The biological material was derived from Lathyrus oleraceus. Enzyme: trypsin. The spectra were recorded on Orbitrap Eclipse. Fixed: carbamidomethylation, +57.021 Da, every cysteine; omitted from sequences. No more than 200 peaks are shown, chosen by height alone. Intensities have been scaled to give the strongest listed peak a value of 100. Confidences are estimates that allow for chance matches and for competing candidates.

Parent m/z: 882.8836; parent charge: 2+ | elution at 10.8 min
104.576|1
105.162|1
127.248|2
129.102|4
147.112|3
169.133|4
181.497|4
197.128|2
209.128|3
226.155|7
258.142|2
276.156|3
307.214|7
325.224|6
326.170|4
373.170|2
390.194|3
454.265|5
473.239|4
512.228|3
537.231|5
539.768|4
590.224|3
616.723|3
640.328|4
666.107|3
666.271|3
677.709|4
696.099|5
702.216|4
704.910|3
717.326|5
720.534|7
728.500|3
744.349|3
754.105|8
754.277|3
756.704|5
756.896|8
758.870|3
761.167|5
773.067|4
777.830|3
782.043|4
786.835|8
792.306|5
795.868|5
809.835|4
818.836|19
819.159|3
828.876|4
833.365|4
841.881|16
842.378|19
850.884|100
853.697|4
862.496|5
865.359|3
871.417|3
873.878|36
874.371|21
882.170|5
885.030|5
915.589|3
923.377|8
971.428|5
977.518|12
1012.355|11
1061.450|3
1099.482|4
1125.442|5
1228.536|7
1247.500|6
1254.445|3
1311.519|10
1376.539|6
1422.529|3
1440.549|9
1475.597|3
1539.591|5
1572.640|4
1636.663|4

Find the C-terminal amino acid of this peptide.
K = lysine.

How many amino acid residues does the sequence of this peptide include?
15 amino acid residues.

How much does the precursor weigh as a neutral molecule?
From (m/z − 1.00728) × 2 we get 1763.753 Da.

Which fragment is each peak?
147.112 is y1 +K, 276.156 is y2 +E, 390.194 is y3 +N, 537.231 is y4 +M[Oxidation], 666.271 is y5 +E, 923.377 is y7 +EQ, 1125.442 is y9 +SD, 1311.519 is y11 +GE, 1440.549 is y12 +E, 1539.591 is y13 +V, 1636.663 is y14 +P, 818.836 is y14++, 226.155 is b2 +KP, 325.224 is b3 +V, 454.265 is b4 +E, 640.328 is b6 +GE, 842.378 is b8 +SD, 971.428 is b9 +E, 1099.482 is b10 +Q, 1228.536 is b11 +E, 809.835 is b14++ +M[Oxidation]NE, 129.102 is y1-H2O, 258.142 is y2-H2O, 373.170 is y3-NH3, 1247.500 is y11-CH4SO, 1376.539 is y12-CH4SO, 1422.529 is y12-H2O, 786.835 is y14-CH4SO++, 209.128 is b2-NH3, 307.214 is b3-H2O, 850.884 is parent-CH4SO++, 873.878 is parent-H2O++, 326.170 is int. PVE, 874.371 is parent-H2O++ 13C

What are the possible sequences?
{"KPVEGESDEQEM[Oxidation]NEK": "99%"}

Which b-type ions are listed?
b2, b3, b4, b6, b8, b9, b10, b11 and b14.

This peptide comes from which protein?
Chloroplast lumen common family protein (KIW84_052083, A0A9D4WP59, Pisum sativum), residues 116 to 130.

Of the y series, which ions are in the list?
y1, y2, y3, y4, y5, y7, y9, y11, y12, y13 and y14.

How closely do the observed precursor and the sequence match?
Calculation gives m/z 882.8833, hence an error of +0.4 ppm.